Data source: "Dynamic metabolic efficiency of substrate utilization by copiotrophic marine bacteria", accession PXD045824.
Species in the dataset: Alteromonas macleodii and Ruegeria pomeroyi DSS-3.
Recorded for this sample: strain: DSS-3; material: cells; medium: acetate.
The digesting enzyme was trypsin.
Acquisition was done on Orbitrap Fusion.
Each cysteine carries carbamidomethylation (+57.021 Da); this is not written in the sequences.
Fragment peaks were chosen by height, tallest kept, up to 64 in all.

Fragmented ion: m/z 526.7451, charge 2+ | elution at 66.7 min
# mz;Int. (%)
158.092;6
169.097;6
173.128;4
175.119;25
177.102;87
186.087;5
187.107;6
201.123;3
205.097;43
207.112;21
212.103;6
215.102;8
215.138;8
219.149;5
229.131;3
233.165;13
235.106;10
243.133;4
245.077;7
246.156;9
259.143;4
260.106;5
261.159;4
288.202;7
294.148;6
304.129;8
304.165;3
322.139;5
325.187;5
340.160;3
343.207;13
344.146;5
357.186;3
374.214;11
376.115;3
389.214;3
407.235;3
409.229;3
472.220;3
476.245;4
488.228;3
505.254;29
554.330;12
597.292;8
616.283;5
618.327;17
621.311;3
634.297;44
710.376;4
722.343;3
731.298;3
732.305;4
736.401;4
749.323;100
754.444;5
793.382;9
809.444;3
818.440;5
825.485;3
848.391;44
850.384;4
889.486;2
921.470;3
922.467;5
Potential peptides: {"GFVDEMQAR": 0.99}
Modifications: none
Molecular formula: C44H69N13O15S
Theoretical neutral mass: 1051.4757 Da
Precursor mass error: -0.0 ppm
Matched intensity: 64%
Backbone bonds with an ion: 7 of 8
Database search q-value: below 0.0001
Protein match: Microcystinase C (SPO1209, Q5LU49)
Position in protein: 207-215
Neutral mass: 1051.476 Da
Fragment matches:
158.092: y1-NH3
175.119: y1
177.102: a2
187.107: internal VD-CO
205.097: b2
215.102: internal VD
229.131: y2-NH3
245.077: internal DE
246.156: y2
260.106: internal MQ
304.165: b3
344.146: internal VDE
357.186: y3-NH3
374.214: y3
376.115: internal DEM
488.228: y4-NH3
505.254: y4
616.283: y5-H2O
634.297: y5
749.323: y6
848.391: y7